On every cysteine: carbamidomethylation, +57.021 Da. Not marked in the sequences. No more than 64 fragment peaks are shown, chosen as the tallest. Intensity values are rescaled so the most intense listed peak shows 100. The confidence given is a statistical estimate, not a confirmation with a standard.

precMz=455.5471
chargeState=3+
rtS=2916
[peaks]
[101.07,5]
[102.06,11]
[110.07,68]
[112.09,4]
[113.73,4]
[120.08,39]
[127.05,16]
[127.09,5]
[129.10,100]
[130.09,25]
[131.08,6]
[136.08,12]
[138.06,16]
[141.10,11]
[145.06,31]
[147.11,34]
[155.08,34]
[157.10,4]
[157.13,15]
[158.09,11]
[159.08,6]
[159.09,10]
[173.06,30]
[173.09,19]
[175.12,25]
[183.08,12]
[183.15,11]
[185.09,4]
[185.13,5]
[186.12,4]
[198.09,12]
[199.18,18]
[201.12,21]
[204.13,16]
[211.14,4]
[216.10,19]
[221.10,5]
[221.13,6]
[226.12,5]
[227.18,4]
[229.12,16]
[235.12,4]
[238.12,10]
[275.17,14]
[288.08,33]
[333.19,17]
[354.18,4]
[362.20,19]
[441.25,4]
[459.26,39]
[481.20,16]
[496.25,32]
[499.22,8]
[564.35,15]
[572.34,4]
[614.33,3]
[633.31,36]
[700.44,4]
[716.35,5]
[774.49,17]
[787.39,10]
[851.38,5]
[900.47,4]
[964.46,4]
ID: DGDLLAM(+15.99)HYTGR
Posterior probability: 99%
Alternative assignments: none in contention
Modified residues: oxidation on M7
Elemental formula: C57H89N17O20S
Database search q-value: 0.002
Assignments: immonium H (110.07) | immonium R-NH3 (112.09) | immonium Y (136.08) | a2 (145.06) | y1-NH3 (158.09) | b2 (173.06) | y1 (175.12) | b3 (288.08) | y3 (333.19) | y4 (496.25) | y5 (633.31) | y6-CH4SO (716.35) | y7-CH4SO (787.39) | y7 (851.38) | y8-CH4SO (900.47) | y8 (964.46)

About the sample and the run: The enzyme used for digestion was trypsin. What were the spectra measured on? Q Exactive.